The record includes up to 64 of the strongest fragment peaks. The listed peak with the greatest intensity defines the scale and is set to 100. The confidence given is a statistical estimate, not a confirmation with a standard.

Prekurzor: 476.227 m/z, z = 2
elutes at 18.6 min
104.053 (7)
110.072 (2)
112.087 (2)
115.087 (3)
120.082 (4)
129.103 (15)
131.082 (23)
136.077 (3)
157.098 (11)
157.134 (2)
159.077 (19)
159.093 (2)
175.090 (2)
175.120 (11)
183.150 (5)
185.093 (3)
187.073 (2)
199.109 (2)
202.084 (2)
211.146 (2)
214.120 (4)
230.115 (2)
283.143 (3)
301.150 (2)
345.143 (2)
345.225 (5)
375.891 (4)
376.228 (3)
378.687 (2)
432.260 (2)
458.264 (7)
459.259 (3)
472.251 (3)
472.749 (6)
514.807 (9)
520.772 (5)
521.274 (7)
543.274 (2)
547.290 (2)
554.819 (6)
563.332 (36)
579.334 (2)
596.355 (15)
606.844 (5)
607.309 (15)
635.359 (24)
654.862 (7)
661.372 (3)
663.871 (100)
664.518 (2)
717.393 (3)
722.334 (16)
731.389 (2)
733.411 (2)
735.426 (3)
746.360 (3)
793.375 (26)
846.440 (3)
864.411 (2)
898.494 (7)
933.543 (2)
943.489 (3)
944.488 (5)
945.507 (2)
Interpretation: SAADMMGIR
Reliability: 99%
Other contenders: none close
Bonds covered: 6 of 8
Organism: Acididesulfobacillus acetoxydans
Neutral mass: 950.439 Da
Peak identities: 104.05: Imm-M, 112.09: Imm-R-17, 131.08: a2, 159.08: b2, 175.12: y1, 230.12: b3, 345.14: b4, 345.23: y3, 607.31: y5, 722.33: y6, 793.38: y7, 864.41: y8
Probable second peptide in the scan: MALKDADLPPEGLDKER (4+), giving 432.26: y3, 547.29: y4, 717.39: y6, 846.44: y7, 943.49: y8

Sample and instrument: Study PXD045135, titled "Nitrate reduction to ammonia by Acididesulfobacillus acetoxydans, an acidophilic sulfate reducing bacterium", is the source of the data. The sample material stems from Acididesulfobacillus acetoxydans. Recorded for this sample: strain: DSM 29876; material: cells; medium: anoxic basal medium with glycerol and yeast extract; time: mid-exponential phase; treatment: nitrate as electron acceptor (20 mM nitrate). The protease here was trypsin. Spectra were recorded on Orbitrap Exploris 480 using HCD fragmentation.